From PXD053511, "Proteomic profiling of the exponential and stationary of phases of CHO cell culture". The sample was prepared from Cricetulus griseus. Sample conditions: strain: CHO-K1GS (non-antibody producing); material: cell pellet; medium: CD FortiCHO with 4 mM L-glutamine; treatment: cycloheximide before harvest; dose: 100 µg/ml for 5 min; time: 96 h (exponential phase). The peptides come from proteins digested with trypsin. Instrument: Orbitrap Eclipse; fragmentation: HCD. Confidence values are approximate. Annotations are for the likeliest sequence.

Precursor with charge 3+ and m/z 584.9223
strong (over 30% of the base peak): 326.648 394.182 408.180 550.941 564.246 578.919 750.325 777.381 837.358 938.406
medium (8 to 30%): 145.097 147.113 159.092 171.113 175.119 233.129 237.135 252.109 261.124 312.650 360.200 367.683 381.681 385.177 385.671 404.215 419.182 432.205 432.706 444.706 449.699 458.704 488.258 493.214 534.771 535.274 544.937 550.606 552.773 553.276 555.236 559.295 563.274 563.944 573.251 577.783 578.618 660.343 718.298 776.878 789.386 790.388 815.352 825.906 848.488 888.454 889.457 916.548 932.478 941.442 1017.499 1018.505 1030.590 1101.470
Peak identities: y(1) 147.113 | y(3) 404.215 | y(4) 564.246 | y(5) 750.325 | y(6) 837.358 | y(6)++ 419.182 | y(7) 938.406 | y(8) 1101.470 | b(4) 555.236 | b(5)++ 326.648 | b(6) 815.352 | b(6)++ 408.180 | b(7)++ 458.704 | b(7)-H2O++ 449.699 | b(8)-H2O++ 493.214 | parent-H2O+++ 578.919 | internal PY-CO 233.129 | internal PY 261.124 | immonium W 159.092
Peptide: HKC[Carbamidomethyl]EPYTSWC[Carbamidomethyl]QEK
Reliability: near certain, 99%
PTMs: carbamidomethylation on C3 and carbamidomethylation on C10
Mass error: +3.1 ppm
Protein: MICOS complex subunit (Apoo, A0A9J7K228)
Position in protein: 114-126
Precursor neutral mass: 1751.745 Da
Residues the ladder does not order: H1-E4, Q11-E12
Likely co-fragmented peptide: TPGNNLHEVETAQGQR (3+), giving y(1) 175.119 | y(3) 360.200 | y(4) 488.258 | y(5) 559.295 | y(6) 660.343 | y(7) 789.386 | y(8) 888.454 | y(9) 1017.499